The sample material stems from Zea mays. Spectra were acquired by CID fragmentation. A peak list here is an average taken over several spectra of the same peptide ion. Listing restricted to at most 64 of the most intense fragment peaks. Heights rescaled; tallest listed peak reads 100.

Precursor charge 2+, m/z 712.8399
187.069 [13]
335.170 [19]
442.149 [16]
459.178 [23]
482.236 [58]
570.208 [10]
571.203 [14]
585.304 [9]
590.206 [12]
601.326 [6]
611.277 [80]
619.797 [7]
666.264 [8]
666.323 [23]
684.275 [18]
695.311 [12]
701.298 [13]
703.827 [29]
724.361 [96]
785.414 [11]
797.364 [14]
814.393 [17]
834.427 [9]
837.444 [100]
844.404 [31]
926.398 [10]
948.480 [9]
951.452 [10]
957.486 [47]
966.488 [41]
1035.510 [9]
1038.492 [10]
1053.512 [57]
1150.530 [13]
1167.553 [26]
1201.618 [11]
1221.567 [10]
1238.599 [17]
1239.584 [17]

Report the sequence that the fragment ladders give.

The precursor sits at m/z 712.8399 with charge 2+, so the neutral mass is 1423.665 Da.

y series (read from the C-terminus; start 19.018, water plus a proton):
y(n) 335.170: +316.152 = a stretch of undetermined residues
y(n) 482.236: +147.066 = F
y(n) 611.277: +129.041 = E
y(n) 724.361: +113.084 = L/I
y(n) 837.444: +113.083 = L/I
y(n) 966.488: +129.044 = E
y(n) 1053.512: +87.024 = S
y(n) 1167.553: +114.041 = N
y(n) 1238.599: +71.046 = A
Taking the last y ion from MH+ leaves 186.07 = a gap that fits W, or A + D, or E + G (order open)

b-ion ladder, read starting at the N-terminus, from a single proton (1.007):
b(n) 187.069: +186.062 = a gap that fits W, or A + D, or E + G (order open)
b(n) 459.178: +272.109 = a stretch of undetermined residues
b(n) 701.298: +242.120 = a gap that fits E + L/I, or K + N, or N + Q (order open)
b(n) 814.393: +113.095 = L/I

From these steps alone: [186.062]ANSELLEF[316.152]. Mass does not tell L from I, so L stands for either.

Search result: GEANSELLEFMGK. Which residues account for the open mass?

Gap 186.062 -> GE (186.064)
Gap 316.152 -> MGK (316.157)
The peptide's calculated mass is 1423.665 Da.

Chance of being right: 99%
Fragment assignments: y7 837.444 | y6 724.361 | y5 611.277 | y4 482.236 | y9 1053.512 | y8 966.488 | precursor-H2O^2 703.827 | y10 1167.553 | b5 459.178 | y3 335.170 | b7-NH3 684.275 | b8 814.393 | y11 1238.599 | y11 iso1 1239.584 | b5-NH3 442.149 | b8-NH3 797.364 | b7 701.298 | y10-NH3 1150.530 | b2 187.069 | b9-NH3 926.398 | b6-H2O 570.208 | y9-H2O 1035.510 | y8-H2O 948.480 | y11^2 619.797